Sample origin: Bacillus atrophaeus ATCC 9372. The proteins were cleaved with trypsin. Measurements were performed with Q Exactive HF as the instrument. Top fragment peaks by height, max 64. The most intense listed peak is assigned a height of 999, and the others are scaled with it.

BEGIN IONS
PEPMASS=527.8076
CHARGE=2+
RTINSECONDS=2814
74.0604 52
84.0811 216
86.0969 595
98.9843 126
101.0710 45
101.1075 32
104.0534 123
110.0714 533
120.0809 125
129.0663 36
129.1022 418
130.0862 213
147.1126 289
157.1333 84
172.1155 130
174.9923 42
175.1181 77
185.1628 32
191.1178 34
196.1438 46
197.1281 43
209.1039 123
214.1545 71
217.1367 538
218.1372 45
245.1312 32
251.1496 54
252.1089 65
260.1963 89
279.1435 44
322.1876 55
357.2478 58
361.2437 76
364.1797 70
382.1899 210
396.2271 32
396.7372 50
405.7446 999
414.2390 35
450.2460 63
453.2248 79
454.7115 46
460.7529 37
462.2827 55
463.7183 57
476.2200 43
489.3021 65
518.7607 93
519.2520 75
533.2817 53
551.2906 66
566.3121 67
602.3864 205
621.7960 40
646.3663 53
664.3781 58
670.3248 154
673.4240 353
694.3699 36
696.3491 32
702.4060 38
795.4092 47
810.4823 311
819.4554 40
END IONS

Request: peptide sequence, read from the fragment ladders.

Precursor record: m/z 527.8076 | charge 2+ | neutral mass 1053.601 Da.

y ladder (C-terminus first), start = water + proton (19.018):
y1 147.1126: +128.0948 = K
y2 260.1963: +113.0837 = L/I
y3 361.2437: +101.0474 = T
y4 489.3021: +128.0584 = Q
y5 602.3864: +113.0843 = L/I
y6 673.4240: +71.0376 = A
y7 810.4823: +137.0583 = H
Intact peptide (MH+) less the final y ion: 244.13 = a gap, perhaps F + P, or L/I + M

b-ion series, N-terminus onward, starting at 1.007 (a proton):
b2 245.1312: +244.1239 = a gap, perhaps F + P, or L/I + M
b3 382.1899: +137.0587 = H
b4 453.2248: +71.0349 = A
b5 566.3121: +113.0873 = L/I
b6 694.3699: +128.0578 = Q
b7 795.4092: +101.0393 = T
Step from the final b ion to the whole peptide (MH+ - H2O): 241.19 = a gap, perhaps K + L/I

Sequence with mass gaps: [244.1239 Da]HALQTLK. Leu and Ile weigh the same, so both are written L.

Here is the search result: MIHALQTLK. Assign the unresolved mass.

Gap 244.1239 -> MI (244.125)
Whole peptide: calculated 1053.600 Da, measured 1053.601.

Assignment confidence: firm, 99%
Labelled peaks: 74.0604 [Imm-T], 84.0811 [Imm-K-NH3], 86.0969 [Imm-L/I], 101.0710 [Imm-Q], 101.1075 [Imm-K], 104.0534 [Imm-M], 110.0714 [Imm-H], 129.1022 [y1-H2O], 130.0862 [y1-NH3], 147.1126 [y1], 209.1039 [int(HA)], 217.1367 [a2], 245.1312 [b2], 251.1496 [int(IH)], 260.1963 [y2], 322.1876 [int(IHA)], 361.2437 [y3], 364.1797 [b3-H2O], 382.1899 [b3], 396.7372 [y7-H2O++], 405.7446 [y7++], 450.2460 [int(HALQ)], 453.2248 [b4], 462.2827 [y8++], 489.3021 [y4], 566.3121 [b5], 602.3864 [y5], 673.4240 [y6], 694.3699 [b6], 795.4092 [b7], 810.4823 [y7]